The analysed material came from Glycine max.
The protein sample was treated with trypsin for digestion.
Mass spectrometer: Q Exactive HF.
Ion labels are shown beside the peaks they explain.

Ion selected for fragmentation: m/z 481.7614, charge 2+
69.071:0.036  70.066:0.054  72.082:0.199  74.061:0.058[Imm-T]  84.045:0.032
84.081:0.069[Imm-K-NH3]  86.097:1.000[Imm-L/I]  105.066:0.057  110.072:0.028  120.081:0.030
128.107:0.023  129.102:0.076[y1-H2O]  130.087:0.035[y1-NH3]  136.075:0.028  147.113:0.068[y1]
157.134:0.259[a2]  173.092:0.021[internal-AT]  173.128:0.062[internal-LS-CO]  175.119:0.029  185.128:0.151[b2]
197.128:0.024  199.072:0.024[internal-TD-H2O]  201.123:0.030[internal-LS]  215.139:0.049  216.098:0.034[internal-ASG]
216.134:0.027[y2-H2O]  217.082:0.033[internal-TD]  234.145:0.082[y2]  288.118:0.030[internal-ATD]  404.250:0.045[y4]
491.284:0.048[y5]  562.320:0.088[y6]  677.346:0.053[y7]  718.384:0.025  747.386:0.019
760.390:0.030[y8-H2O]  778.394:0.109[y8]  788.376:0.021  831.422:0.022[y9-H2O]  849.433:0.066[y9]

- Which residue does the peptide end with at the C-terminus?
  Lysine (K).

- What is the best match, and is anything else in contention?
  1. IATDASGLSK [0.99]

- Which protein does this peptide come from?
  Polyadenylate-binding protein (LOC100811385, I1MXM6), residues 154 to 163; number of other genes with the same peptide: 1.

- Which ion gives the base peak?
  m/z 86.097 is Imm-L/I: the immonium ion of leucine or isoleucine.

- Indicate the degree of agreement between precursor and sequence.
  The mass error is +0.2 ppm, as the calculated m/z is 481.7613.